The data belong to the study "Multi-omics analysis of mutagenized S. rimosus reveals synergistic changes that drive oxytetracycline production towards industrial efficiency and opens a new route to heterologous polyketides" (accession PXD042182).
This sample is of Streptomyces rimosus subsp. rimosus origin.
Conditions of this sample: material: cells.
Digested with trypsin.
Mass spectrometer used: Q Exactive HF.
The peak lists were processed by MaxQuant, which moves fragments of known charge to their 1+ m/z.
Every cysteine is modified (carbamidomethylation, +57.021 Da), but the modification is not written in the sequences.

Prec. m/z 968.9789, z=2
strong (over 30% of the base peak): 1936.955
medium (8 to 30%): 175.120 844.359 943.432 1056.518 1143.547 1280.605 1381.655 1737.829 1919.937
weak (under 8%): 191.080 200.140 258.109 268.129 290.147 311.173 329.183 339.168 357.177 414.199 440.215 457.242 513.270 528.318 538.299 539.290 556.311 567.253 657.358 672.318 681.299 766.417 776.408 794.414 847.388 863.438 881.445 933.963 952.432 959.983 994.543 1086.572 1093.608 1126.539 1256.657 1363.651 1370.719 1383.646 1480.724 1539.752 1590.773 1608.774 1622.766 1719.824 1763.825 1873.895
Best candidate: AKEQVTHSLVYNYNDR
P(correct): 99%
Next best: none in contention
Mods: none
Calculated monoisotopic mass: 1935.9439 Da
Precursor mass error: -0.3 ppm
Share of listed intensity explained: 88%
Protein: Large ribosomal subunit protein bL20 (rplT, A0ABY3ZB55)
Location: 35-50
Order taken from the database: A1-K2, Y13-N14
Fragment annotation:
  175.120 y1
  200.140 b2
  258.109 int(EQ)
  290.147 y2
  311.173 b3-H2O
  329.183 b3
  339.168 int(EQV-H2O)
  357.177 int(EQV)
  440.215 b4-NH3
  457.242 b4
  528.318 a5
  538.299 b5-H2O
  539.290 b5-NH3
  556.311 b5
  567.253 y4
  657.358 b6
  681.299 y5
  776.408 b7-H2O
  794.414 b7
  844.359 y6
  863.438 b8-H2O
  881.445 b8
  943.432 y7
  959.983 parent-H2O++
  994.543 b9
  1056.518 y8
  1093.608 b10
  1143.547 y9
  1256.657 b11
  1280.605 y10
  1363.651 y11-H2O
  1370.719 b12
  1381.655 y11
  1480.724 y12
  1590.773 y13-H2O
  1608.774 y13
  1719.824 y14-H2O
  1737.829 y14
  1936.955 parent